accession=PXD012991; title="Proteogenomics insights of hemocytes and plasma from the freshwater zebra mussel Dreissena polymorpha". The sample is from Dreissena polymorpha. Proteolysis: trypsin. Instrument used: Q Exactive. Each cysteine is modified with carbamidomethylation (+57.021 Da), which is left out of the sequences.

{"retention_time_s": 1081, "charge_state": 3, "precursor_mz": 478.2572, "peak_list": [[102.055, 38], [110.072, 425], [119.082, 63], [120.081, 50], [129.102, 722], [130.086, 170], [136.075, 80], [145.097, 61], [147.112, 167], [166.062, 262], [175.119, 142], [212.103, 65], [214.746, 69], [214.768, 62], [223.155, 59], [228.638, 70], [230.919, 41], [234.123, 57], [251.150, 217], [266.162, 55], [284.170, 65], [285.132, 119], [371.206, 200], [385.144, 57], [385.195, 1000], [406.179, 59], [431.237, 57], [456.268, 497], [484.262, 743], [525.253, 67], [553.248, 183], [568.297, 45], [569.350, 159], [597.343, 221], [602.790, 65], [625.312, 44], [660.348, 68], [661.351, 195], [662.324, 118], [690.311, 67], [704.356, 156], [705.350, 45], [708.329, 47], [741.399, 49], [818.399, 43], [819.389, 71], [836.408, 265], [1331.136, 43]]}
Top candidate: RNNVIPNGHFHK
Estimated probability: 0.99
Other possibilities: none
Modifications: none | Mass error: +1.0 ppm | Intensity explained: 70% | Cleavages seen: 8 of 11 | Source protein: 60S ribosomal protein L13 (DPMN_177720, A0A9D4IKG3) | Location: 5-16 | Residues whose order the peaks leave open: R1-N3, P6-N7
Annotation: 147.112 -> y1, 284.170 -> y2, 431.237 -> y3, 568.297 -> y4, 625.312 -> y5, 836.408 -> y7, 385.195 -> b3, 484.262 -> b4, 597.343 -> b5, 129.102 -> y1-18, 130.086 -> y1-17, 266.162 -> y2-18, 819.389 -> y7-17, 234.123 -> b4-17^2, 456.268 -> a4, 569.350 -> a5, 212.103 -> PN internal, 285.132 -> HF internal, 406.179 -> PNGH internal, 553.248 -> PNGHF internal, 690.311 -> PNGHFH internal, 110.072 -> immonium H, 120.081 -> immonium F